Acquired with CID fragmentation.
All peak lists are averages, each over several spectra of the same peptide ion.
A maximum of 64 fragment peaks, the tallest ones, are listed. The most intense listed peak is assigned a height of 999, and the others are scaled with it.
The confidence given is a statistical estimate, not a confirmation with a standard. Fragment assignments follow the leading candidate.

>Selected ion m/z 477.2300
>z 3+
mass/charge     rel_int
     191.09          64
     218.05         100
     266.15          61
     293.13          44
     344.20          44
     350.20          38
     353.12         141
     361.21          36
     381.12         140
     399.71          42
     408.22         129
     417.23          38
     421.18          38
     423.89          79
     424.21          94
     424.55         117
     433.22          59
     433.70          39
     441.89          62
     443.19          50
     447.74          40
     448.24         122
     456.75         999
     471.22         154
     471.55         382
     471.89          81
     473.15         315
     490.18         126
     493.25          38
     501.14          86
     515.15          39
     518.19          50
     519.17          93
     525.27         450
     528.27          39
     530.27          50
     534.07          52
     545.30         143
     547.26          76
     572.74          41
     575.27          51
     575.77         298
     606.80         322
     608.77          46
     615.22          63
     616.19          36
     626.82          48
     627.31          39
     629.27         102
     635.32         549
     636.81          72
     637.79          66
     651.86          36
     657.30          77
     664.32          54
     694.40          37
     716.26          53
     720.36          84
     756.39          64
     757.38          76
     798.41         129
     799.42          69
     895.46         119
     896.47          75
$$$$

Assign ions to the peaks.
  218.05 b2
  353.12 a3
  361.21 y3
  381.12 b3
  399.71 y7-NH3(2+)
  408.22 y7(2+)
  423.89 y11(3+)
  424.21 y11(3+) M+1
  424.55 y11(3+) M+2
  443.19 b7(2+)
  447.74 y8-H2O(2+)
  448.24 y4
  456.75 y8(2+)
  471.22 precursor-H2O(3+)
  471.55 precursor-NH3(3+)
  525.27 y9(2+)
  528.27 y5-NH3
  545.30 y5
  606.80 y10(2+)
  615.22 b5
  635.32 y11(2+)
  798.41 y7-NH3
  799.42 y7-NH3 M+1
  895.46 y8-NH3
  896.47 y8-NH3 M+1

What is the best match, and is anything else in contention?
C[Carbamidomethyl]GYHPNRPSVSR
Estimated probability: 0.99